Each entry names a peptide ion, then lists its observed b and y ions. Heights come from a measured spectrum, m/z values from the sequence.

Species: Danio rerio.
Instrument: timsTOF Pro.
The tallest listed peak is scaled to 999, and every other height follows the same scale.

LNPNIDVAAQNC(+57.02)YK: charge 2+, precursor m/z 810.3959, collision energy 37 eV
228.1343 [325] [b2]
310.1761 [330] [y2]
325.1870 [999] [b3]
439.2299 [340] [b4]
470.2068 [197] [y3]
552.3140 [236] [b5]
584.2497 [325] [y4]
667.3409 [98] [b6]
712.3083 [241] [y5]
766.4094 [241] [b7]
783.3454 [556] [y6]
837.4465 [177] [b8]
854.3825 [620] [y7]
908.4836 [93] [b9]
953.4509 [280] [y8]
1036.5422 [49] [b10]
1068.4779 [167] [y9]
1181.5619 [162] [y10]
1295.6049 [44] [y11]
1392.6576 [108] [y12]

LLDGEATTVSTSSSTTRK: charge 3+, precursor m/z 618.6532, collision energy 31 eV
227.1754 [177] [b2]
303.2139 [138] [y2]
340.1903 [146] [y6++]
342.2024 [112] [b3]
383.7063 [112] [y7++]
399.2238 [43] [b4]
404.2616 [202] [y3]
434.2302 [237] [y8++]
477.7462 [215] [y9++]
505.3093 [276] [y4]
527.2804 [233] [y10++]
528.2664 [215] [b5]
577.8042 [95] [y11++]
592.3413 [418] [y5]
599.3035 [43] [b6]
628.3281 [280] [y12++]
663.8466 [573] [y13++]
679.3734 [254] [y6]
728.3679 [202] [y14++]
756.8787 [125] [y15++]
766.4053 [525] [y7]
814.3921 [999] [y16++]
867.4531 [52] [y8]
870.9341 [280] [y17++]
900.4673 [125] [b9]
954.4850 [310] [y9]
1053.5535 [65] [y10]
1154.6012 [301] [y11]
1326.6859 [39] [y13]

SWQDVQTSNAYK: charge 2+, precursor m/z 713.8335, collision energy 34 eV
274.1186 [577] [b2]
310.1761 [983] [y2]
381.2133 [179] [y3]
402.1772 [309] [b3]
495.2562 [268] [y4]
517.2042 [455] [b4]
582.2882 [503] [y5]
616.2725 [276] [b5]
683.3359 [707] [y6]
744.3311 [252] [b6]
811.3945 [999] [y7]
845.3788 [81] [b7]
910.4629 [219] [y8]
932.4108 [292] [b8]
1025.4899 [520] [y9]
1046.4537 [81] [b9]
1117.4908 [195] [b10]
1153.5483 [244] [y10]
1280.5542 [374] [b11]